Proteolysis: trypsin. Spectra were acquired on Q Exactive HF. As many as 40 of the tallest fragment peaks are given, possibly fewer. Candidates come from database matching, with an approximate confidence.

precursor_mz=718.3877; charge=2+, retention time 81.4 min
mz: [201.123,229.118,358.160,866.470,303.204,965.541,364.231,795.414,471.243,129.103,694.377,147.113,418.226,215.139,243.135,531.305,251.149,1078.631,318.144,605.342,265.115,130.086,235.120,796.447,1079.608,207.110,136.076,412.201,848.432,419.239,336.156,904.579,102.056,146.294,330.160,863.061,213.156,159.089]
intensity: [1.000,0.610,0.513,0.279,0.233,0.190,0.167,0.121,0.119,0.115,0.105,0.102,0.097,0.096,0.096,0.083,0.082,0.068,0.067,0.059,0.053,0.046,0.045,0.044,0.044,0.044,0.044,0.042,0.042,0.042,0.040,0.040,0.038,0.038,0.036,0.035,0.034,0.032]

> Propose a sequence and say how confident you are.
DLELVATYLDGVK
Certainty: 99%
Next best: n/a

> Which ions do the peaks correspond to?
Imm-E (102.06) | y1-H2O (129.10) | y1-NH3 (130.09) | Imm-Y (136.08) | y1 (147.11) | a2 (201.12) | int LE-CO (215.14) | b2 (229.12) | int LE (243.14) | y3 (303.20) | int ATY-H2O (318.14) | a3 (330.16) | int ATY (336.16) | b3 (358.16) | y4 (418.23) | b4 (471.24) | y5 (531.31) | y6 (694.38) | y7 (795.41) | y8 (866.47) | y9 (965.54) | y10 (1078.63)

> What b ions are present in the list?
b2, b3 and b4.

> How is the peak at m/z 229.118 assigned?
The signal at m/z 229.118 corresponds to b2, namely the first 2 residues (DL), charge 1+.